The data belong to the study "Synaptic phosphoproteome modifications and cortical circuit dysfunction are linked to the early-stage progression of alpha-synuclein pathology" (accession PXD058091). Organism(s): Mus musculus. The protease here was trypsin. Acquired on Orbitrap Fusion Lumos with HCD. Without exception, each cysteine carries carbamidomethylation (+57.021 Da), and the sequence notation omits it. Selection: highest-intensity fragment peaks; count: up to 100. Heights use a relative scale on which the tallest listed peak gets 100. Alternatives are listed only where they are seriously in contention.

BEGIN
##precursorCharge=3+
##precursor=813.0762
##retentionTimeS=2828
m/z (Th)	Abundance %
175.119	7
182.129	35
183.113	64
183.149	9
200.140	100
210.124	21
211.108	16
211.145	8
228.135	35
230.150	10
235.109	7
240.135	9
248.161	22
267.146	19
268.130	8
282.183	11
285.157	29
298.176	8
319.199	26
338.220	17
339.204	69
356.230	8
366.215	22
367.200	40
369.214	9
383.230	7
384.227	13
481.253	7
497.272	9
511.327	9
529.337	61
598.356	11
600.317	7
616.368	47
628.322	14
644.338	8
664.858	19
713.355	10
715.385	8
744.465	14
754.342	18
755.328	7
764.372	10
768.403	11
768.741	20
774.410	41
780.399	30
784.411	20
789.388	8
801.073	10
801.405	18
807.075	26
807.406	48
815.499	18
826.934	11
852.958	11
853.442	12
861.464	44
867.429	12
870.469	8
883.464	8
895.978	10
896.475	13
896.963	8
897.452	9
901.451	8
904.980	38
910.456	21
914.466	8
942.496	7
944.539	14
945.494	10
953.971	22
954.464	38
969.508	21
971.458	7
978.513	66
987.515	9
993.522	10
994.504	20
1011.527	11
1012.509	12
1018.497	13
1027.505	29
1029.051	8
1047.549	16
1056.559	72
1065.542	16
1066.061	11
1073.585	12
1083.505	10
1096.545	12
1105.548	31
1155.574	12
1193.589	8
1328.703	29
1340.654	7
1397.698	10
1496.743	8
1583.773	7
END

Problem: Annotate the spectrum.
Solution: 183.149 is int. PL-CO | 200.140 is a2 | 210.124 is b2-H2O | 211.108 is b2-NH3 | 211.145 is int. PL | 228.135 is b2 | 230.150 is y2-H2O | 235.109 is int. FS | 248.161 is y2 | 267.146 is b3-H2O | 268.130 is b3-NH3 | 282.183 is int. PLA | 285.157 is b3 | 298.176 is int. SPL | 319.199 is y3 | 356.230 is a4 | 366.215 is b4-H2O | 367.200 is b4-NH3 | 369.214 is int. SPLA | 383.230 is int. PLAT | 384.227 is b4 | 511.327 is y5-H2O | 529.337 is y5 | 598.356 is y6-H2O | 600.317 is b6-H2O | 616.368 is y6 | 664.858 is y13++ | 715.385 is b7 | 744.465 is y7 | 768.403 is b8-H2O | 807.075 is precursor-H2O+++ | 807.406 is precursor-NH3+++ | 815.499 is y8 | 861.464 is y17-H3PO4++ | 901.451 is y17-H2O++ | 904.980 is y18-H3PO4++ | 910.456 is y17++ | 944.539 is y9 | 953.971 is y18++ | 954.464 is y18++ 13C | 978.513 is y19-H3PO4++ | 1018.497 is y19-H2O++ | 1027.505 is y19++ | 1056.559 is y10-NH3 | 1073.585 is y10 | 1096.545 is y21-H2O++ | 1105.548 is y21++ | 1328.703 is y13

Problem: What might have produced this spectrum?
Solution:
1. QVGVFSPARS(ph)PGTEEAKSPLATK [very strong, 98%]